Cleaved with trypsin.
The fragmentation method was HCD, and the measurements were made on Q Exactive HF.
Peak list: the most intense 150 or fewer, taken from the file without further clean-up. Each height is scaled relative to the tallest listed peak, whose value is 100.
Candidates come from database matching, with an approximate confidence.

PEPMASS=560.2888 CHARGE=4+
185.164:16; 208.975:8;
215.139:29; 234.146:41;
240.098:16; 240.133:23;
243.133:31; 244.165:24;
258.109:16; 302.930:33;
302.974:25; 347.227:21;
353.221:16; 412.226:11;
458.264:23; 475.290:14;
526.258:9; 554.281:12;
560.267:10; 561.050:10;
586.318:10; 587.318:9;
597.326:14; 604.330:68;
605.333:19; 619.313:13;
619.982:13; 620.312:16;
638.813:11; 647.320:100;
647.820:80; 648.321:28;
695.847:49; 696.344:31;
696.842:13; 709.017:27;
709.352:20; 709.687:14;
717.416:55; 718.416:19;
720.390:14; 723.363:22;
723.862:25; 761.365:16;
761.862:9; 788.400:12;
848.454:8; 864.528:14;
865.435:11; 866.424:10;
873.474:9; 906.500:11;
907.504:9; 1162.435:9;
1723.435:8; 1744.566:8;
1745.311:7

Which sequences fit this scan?
LEEKVEHLEEGPMIEQLSK
Chance of being right: 99%

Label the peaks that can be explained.
234.146: y2
347.227: y3
475.290: y4
604.330: y5
717.416: y6
848.454: y7
709.017: y18(3+)
243.133: b2
865.435: b7
554.281: b9(2+)
647.320: b11(2+)
695.847: b12(2+)
761.365: b13(2+)
458.264: y4-NH3
586.318: y5-H2O
638.813: b11-NH3(2+)
215.139: a2
240.098: internal-EQ-H2O
258.109: internal-EQ
605.333: y5 isotope
647.820: b11(2+) isotope
648.321: b11(2+) 2nd isotope
696.344: b12(2+) isotope
696.842: b12(2+) 2nd isotope
709.352: y18(3+) isotope
709.687: y18(3+) 2nd isotope
718.416: y6 isotope
761.862: b13(2+) isotope

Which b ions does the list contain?
b2, b7, b9, b11, b12 and b13.

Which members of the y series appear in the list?
y2, y3, y4, y5, y6, y7 and y18.

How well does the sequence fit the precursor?
With a calculated m/z of 560.2885, the error comes to +0.5 ppm.